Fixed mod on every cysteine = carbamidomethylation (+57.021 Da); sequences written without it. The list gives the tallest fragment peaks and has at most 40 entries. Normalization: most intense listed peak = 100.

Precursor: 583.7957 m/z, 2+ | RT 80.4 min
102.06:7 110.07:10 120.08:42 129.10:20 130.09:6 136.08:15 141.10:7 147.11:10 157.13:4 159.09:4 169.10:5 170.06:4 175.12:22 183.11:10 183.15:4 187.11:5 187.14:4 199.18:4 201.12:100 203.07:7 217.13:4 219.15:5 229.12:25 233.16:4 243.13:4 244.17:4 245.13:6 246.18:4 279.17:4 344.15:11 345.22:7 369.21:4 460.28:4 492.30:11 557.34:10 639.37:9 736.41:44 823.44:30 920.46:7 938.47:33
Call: DLDSPFFGIR
Conf.: 99%
Also possible: none
Chemical formula: C54H79N13O16
Monoisotopic mass: 1165.5768 Da
Intensity explained: 69%
Bonds covered: 7 of 9
Residues the ladder does not order: D1-L2, G8-I9
Fragment ions:
120.08 → immonium F
175.12 → y1
201.12 → a2
203.07 → DS internal
217.13 → PF-28 internal
229.12 → b2
245.13 → PF internal
344.15 → b3
345.22 → y3
492.30 → y4
639.37 → y5
736.41 → y6
823.44 → y7
920.46 → y8-18
938.47 → y8

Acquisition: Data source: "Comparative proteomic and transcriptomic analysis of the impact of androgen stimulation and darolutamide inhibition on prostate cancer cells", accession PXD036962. The sample is from Homo sapiens. Conditions of this sample: strain: VCaP; material: prostate cancer cell line. The sample was digested using trypsin. Recorded with HCD fragmentation (instrument: Q Exactive Plus).